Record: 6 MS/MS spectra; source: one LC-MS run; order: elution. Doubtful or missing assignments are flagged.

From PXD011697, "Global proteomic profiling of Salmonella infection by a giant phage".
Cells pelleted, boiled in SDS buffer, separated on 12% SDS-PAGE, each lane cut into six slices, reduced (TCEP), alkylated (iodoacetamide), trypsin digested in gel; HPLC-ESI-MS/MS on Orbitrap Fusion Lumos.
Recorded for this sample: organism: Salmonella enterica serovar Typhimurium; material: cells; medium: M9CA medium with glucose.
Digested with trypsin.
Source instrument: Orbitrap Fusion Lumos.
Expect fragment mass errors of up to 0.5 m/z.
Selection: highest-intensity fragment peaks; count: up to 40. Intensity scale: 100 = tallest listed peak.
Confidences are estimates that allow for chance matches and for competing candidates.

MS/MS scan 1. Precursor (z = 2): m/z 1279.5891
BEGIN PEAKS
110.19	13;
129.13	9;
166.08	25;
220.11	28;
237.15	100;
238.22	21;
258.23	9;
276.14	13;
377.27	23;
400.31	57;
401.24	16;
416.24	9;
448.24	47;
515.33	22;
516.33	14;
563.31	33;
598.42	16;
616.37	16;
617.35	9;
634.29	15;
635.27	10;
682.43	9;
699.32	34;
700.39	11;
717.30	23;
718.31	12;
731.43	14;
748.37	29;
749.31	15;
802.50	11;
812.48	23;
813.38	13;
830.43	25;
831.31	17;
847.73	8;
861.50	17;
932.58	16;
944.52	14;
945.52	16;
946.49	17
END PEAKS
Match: VHYDTTLN[Deamidated]GGFATTM[Oxidation]ALNADATEK (favoured)
Assigned peaks:
BEGIN PEAKS
110.19	13 (H immonium);
129.13	9 (y1-H2O);
166.08	25 (?);
220.11	28 (?);
237.15	100 (b2);
238.22	21 (?);
258.23	9 (y2-H2O);
276.14	13 (y2);
377.27	23 (y3);
400.31	57 (b3);
401.24	16 (b3 M+1);
416.24	9 (?);
448.24	47 (y4);
515.33	22 (b4);
516.33	14 (?);
563.31	33 (y5);
598.42	16 (?);
616.37	16 (b5);
617.35	9 (?);
634.29	15 (y6);
635.27	10 (?);
682.43	9 (?);
699.32	34 (b6-H2O);
700.39	11 (b6-H2O M+1);
717.30	23 (b6);
718.31	12 (b6 M+1);
731.43	14 (y7-NH3 or b14-H2O++);
748.37	29 (y7);
749.31	15 (y7 M+1);
802.50	11 (a7);
812.48	23 (b7-H2O);
813.38	13 (b7-H2O M+1);
830.43	25 (b7);
831.31	17 (b7 M+1);
847.73	8 (?);
861.50	17 (y8);
932.58	16 (y9);
944.52	14 (?);
945.52	16 (b8);
946.49	17 (?)
END PEAKS

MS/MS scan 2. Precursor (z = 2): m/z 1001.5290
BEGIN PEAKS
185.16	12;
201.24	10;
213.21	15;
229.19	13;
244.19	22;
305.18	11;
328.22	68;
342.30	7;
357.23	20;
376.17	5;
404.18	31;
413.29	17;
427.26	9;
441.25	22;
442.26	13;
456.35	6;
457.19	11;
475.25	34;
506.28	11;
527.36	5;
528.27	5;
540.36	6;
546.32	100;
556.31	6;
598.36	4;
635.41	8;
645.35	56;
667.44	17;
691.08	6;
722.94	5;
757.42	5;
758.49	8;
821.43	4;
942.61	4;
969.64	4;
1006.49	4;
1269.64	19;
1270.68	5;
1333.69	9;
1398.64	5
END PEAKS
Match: LVDIVEPTEK[Carbamidomethyl]TVDALM[Oxidation]R (favoured)
Assigned peaks:
BEGIN PEAKS
185.16	12 (a2);
201.24	10 (?);
213.21	15 (b2);
229.19	13 (?);
244.19	22 (?);
305.18	11 (y2-NH3);
328.22	68 (b3);
342.30	7 (?);
357.23	20 (?);
376.17	5 (?);
404.18	31 (?);
413.29	17 (a4);
427.26	9 (?);
441.25	22 (b4);
442.26	13 (?);
456.35	6 (?);
457.19	11 (?);
475.25	34 (?);
506.28	11 (y4);
527.36	5 (?);
528.27	5 (?);
540.36	6 (b5);
546.32	100 (?);
556.31	6 (?);
598.36	4 (?);
635.41	8 (?);
645.35	56 (?);
667.44	17 (y11++);
691.08	6 (?);
722.94	5 (y12-H2O++);
757.42	5 (?);
758.49	8 (?);
821.43	4 (y7);
942.61	4 (?);
969.64	4 (?);
1006.49	4 (y8);
1269.64	19 (?);
1270.68	5 (?);
1333.69	9 (y11);
1398.64	5 (?)
END PEAKS

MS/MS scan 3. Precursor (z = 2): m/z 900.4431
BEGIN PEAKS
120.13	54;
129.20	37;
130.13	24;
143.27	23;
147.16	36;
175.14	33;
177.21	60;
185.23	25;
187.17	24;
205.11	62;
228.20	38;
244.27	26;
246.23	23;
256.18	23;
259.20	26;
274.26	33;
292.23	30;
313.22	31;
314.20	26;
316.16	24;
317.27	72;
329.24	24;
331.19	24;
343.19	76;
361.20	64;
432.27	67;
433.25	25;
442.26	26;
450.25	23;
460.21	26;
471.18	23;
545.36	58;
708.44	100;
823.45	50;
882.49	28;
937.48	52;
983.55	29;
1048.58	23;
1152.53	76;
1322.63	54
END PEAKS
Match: GFSSVGLSQNN[Deamidated]YLDGLK (probable); GFSSVGLSQN[Deamidated]NYLDGLK (outside chance)
Localization is not certain.
Modifications: deamidation on N11
Calculated mass: 1798.8737 Da
Assigned peaks (first sequence):
BEGIN PEAKS
120.13	54 (F immonium);
129.20	37 (y1-H2O);
130.13	24 (?);
143.27	23 (?);
147.16	36 (y1);
175.14	33 (?);
177.21	60 (a2);
185.23	25 (?);
187.17	24 (b2-H2O);
205.11	62 (b2);
228.20	38 (?);
244.27	26 (?);
246.23	23 (?);
256.18	23 (?);
259.20	26 (?);
274.26	33 (?);
292.23	30 (b3);
313.22	31 (?);
314.20	26 (?);
316.16	24 (?);
317.27	72 (y3);
329.24	24 (?);
331.19	24 (?);
343.19	76 (?);
361.20	64 (b4-H2O);
432.27	67 (y4);
433.25	25 (y4 M+1);
442.26	26 (?);
450.25	23 (a5);
460.21	26 (b5-H2O);
471.18	23 (?);
545.36	58 (y5);
708.44	100 (y6);
823.45	50 (y7);
882.49	28 (?);
937.48	52 (y8);
983.55	29 (?);
1048.58	23 (y9-NH3);
1152.53	76 (y10);
1322.63	54 (y12)
END PEAKS

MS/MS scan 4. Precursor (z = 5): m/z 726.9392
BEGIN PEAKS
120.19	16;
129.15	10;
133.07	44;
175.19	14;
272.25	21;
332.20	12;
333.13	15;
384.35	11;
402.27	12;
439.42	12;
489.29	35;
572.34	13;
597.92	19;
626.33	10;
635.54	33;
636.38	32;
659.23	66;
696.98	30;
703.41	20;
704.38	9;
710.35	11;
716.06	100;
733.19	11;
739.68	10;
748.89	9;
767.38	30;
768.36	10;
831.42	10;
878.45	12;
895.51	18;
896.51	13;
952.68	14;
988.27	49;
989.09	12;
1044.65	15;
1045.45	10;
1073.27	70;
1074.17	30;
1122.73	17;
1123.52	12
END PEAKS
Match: VRDEFETFFHRPQTLALGVC[Carbamidomethyl]N[Deamidated]GC[Carbamidomethyl]QMM[Oxidation]SNLR (uncertain); VRDEFETFFHRPQTLALGVC[Carbamidomethyl]NGC[Carbamidomethyl]Q[Deamidated]MM[Oxidation]SNLR (outside chance); VRDEFETFFHRPQ[Deamidated]TLALGVC[Carbamidomethyl]NGC[Carbamidomethyl]QMM[Oxidation]SNLR (outside chance)
Localization is not certain.
Assigned peaks (first sequence):
BEGIN PEAKS
120.19	16 (F immonium);
129.15	10 (?);
133.07	44 (?);
175.19	14 (y1);
272.25	21 (?);
332.20	12 (?);
333.13	15 (?);
384.35	11 (y6++ or y3-H2O);
402.27	12 (y3);
439.42	12 (b7++);
489.29	35 (y4);
572.34	13 (?);
597.92	19 (?);
626.33	10 (?);
635.54	33 (b15+++);
636.38	32 (y5);
659.23	66 (b16+++);
696.98	30 (b17+++);
703.41	20 (?);
704.38	9 (?);
710.35	11 (?);
716.06	100 (b18+++);
733.19	11 (b11++);
739.68	10 (?);
748.89	9 (b19+++);
767.38	30 (y6);
768.36	10 (y6 M+1);
831.42	10 (?);
878.45	12 (y7-NH3);
895.51	18 (y7);
896.51	13 (y7 M+1);
952.68	14 (b15++ or y24+++);
988.27	49 (b16++);
989.09	12 (?);
1044.65	15 (b17++ or y26+++);
1045.45	10 (?);
1073.27	70 (b18++);
1074.17	30 (?);
1122.73	17 (b19++);
1123.52	12 (?)
END PEAKS

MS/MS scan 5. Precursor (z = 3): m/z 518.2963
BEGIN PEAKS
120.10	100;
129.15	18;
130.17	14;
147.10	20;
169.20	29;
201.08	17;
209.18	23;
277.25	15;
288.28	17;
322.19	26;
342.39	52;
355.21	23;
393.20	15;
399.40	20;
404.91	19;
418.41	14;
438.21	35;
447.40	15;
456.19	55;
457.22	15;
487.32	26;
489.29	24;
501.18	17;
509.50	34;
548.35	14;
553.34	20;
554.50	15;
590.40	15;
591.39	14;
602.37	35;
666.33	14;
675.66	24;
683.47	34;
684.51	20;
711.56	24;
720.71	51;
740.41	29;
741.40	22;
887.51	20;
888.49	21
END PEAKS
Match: [Delta:H(2)C(2)]-AAGETPLFGPVLNIK (probable)
Modifications: an acetaldehyde adduct on the N-terminus
Calculated mass: 1551.8661 Da
Assigned peaks:
BEGIN PEAKS
120.10	100 (F immonium);
129.15	18 (y1-H2O);
130.17	14 (?);
147.10	20 (y1);
169.20	29 (?);
201.08	17 (?);
209.18	23 (?);
277.25	15 (?);
288.28	17 (?);
322.19	26 (?);
342.39	52 (y6++);
355.21	23 (b4);
393.20	15 (?);
399.40	20 (?);
404.91	19 (?);
418.41	14 (?);
438.21	35 (b5-H2O);
447.40	15 (?);
456.19	55 (b5);
457.22	15 (b5 M+1);
487.32	26 (y4);
489.29	24 (?);
501.18	17 (y9++);
509.50	34 (?);
548.35	14 (?);
553.34	20 (b6);
554.50	15 (?);
590.40	15 (b12++);
591.39	14 (?);
602.37	35 (?);
666.33	14 (b7);
675.66	24 (?);
683.47	34 (y6);
684.51	20 (y6 M+1);
711.56	24 (?);
720.71	51 (?);
740.41	29 (y7);
741.40	22 (?);
887.51	20 (y8);
888.49	21 (?)
END PEAKS

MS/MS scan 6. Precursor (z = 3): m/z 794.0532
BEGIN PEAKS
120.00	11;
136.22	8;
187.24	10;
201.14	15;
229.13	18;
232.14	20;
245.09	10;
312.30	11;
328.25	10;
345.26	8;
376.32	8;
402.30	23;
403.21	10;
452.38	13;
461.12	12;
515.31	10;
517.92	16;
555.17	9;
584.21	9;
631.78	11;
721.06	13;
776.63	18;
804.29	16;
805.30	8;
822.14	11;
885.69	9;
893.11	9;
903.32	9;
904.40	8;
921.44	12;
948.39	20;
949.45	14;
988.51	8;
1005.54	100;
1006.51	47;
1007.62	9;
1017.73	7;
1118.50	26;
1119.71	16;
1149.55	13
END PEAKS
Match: NTM[Oxidation]DN[Deamidated]GATVLDILGGDNFIGLGR (probable); N[Deamidated]TM[Oxidation]DNGATVLDILGGDNFIGLGR (outside chance)
Modifications: oxidation on M3 and deamidation on N5
Calculated mass: 2379.1376 Da
Assigned peaks (first sequence):
BEGIN PEAKS
120.00	11 (F immonium);
136.22	8 (?);
187.24	10 (?);
201.14	15 (?);
229.13	18 (?);
232.14	20 (y2);
245.09	10 (?);
312.30	11 (?);
328.25	10 (y3-NH3);
345.26	8 (y3);
376.32	8 (?);
402.30	23 (y4);
403.21	10 (?);
452.38	13 (?);
461.12	12 (b4-NH3 or b9++);
515.31	10 (y5);
517.92	16 (b10++);
555.17	9 (?);
584.21	9 (?);
631.78	11 (b12++);
721.06	13 (?);
776.63	18 (y7);
804.29	16 (b8-H2O);
805.30	8 (?);
822.14	11 (b8 or y16-NH3++);
885.69	9 (y18-H2O++);
893.11	9 (?);
903.32	9 (b9-H2O);
904.40	8 (?);
921.44	12 (b9);
948.39	20 (y9);
949.45	14 (y9 M+1);
988.51	8 (y10-NH3);
1005.54	100 (y10);
1006.51	47 (y10 M+1);
1007.62	9 (?);
1017.73	7 (?);
1118.50	26 (y11);
1119.71	16 (?);
1149.55	13 (b11)
END PEAKS